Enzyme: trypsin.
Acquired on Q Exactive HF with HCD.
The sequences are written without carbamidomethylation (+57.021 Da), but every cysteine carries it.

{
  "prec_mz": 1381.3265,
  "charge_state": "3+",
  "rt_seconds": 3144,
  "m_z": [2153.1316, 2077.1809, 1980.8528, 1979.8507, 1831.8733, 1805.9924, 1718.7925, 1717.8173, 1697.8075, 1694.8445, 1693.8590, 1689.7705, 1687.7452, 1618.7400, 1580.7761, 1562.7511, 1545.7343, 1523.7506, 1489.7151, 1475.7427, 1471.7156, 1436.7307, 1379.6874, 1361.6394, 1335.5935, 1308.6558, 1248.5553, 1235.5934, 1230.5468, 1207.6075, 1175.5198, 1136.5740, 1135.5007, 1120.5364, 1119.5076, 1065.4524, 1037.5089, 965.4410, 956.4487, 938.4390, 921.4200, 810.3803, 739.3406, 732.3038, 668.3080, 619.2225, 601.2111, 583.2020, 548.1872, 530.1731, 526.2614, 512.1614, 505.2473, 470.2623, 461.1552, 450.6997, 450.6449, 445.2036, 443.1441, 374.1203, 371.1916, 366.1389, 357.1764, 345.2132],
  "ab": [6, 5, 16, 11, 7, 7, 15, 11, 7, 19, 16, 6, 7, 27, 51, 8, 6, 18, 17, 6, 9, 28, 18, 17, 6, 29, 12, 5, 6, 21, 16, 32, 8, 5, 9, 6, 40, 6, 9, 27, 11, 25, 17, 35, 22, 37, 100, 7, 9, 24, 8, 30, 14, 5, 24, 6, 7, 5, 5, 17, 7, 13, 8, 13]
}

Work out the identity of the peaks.
y3 = 345.2132, internal-QEV = 357.1764, internal-ELQ = 371.1916, b3 = 374.1203, b4-H2O = 443.1441, b4 = 461.1552, internal-LQEV = 470.2623, y4 = 505.2473, b5-H2O = 530.1731, b5 = 548.1872, b6-H2O = 601.2111, b6 = 619.2225, y5 = 668.3080, b7 = 732.3038, y6 = 739.3406, y7 = 810.3803, y8-NH3 = 921.4200, y8 = 938.4390, y9 = 1037.5089, y10 = 1136.5740, b20++ = 1175.5198, y11 = 1207.6075, y12 = 1308.6558, y13 = 1379.6874, y14 = 1436.7307, y15 = 1523.7506, y16-H2O = 1562.7511, y16 = 1580.7761, b15 = 1687.7452, y17 = 1693.8590, b17 = 1979.8507, b17 13C = 1980.8528

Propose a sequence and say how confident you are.
[Acetyl]-SEDSSALPWSINKDDYELQEVIGSGATAVVQAAYCTPK
Est. probability: 99%

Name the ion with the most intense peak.
m/z 601.2111 = b6-H2O; the first 6 residues (SEDSSA), charge 1+ after loss of water.

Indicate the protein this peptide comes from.
Serine/threonine-protein kinase OSR1 (OXSR1, Q863I2), residues 2 to 39; the same sequence is also encoded elsewhere (other genes: 1).

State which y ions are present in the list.
y3, y4, y5, y6, y7, y8, y9, y10, y11, y12, y13, y14, y15, y16 and y17.